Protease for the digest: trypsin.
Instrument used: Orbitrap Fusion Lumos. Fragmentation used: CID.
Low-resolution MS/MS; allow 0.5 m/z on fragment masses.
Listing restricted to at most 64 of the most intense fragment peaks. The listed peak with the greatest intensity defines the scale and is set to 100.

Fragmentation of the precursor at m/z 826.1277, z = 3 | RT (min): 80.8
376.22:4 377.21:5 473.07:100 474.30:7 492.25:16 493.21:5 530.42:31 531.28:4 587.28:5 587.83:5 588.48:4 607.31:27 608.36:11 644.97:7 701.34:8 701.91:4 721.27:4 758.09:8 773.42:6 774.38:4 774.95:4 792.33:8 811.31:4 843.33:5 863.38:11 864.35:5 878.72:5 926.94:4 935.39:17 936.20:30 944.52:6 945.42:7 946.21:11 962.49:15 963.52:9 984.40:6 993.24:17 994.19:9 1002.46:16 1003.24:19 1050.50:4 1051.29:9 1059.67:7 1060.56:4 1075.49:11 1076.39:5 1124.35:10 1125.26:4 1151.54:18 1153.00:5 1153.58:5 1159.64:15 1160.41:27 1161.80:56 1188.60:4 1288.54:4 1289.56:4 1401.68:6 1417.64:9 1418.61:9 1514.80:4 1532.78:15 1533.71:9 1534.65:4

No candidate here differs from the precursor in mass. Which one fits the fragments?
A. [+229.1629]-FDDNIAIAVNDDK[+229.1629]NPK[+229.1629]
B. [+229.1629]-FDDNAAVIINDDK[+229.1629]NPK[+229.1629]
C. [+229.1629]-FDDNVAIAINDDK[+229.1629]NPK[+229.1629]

Candidate B, [+229.1629]-FDDNAAVIINDDK[+229.1629]NPK[+229.1629]. The matched b and y ions number 23 for A, 32 for B and 26 for C.

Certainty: 99%
Annotated peaks: y1 376.22 | y3 587.28 | y4²⁺ 473.07 | y5 1059.67 | y5²⁺ 530.42 | y6²⁺ 587.83 | y7²⁺ 644.97 | y8 1401.68 | y8²⁺ 701.34 | y12²⁺ 878.72 | y13²⁺ 935.39 | y14²⁺ 993.24 | y15²⁺ 1050.50 | b1 377.21 | b2 492.25 | b3 607.31 | b4 721.27 | b5 792.33 | b6 863.38 | b7 962.49 | b8 1075.49 | b9 1188.60 | b11 1417.64 | b12 1532.78 | b14²⁺ 1002.46 | b15²⁺ 1051.29 | y9²⁺ or b12-H2O²⁺ 758.09 | b2 13C 493.21 | b3 13C 608.36 | b6 13C 864.35 | b7 13C 963.52 | y5 13C 1060.56 | b8 13C 1076.39 | b11 13C 1418.61 | b12 13C 1533.71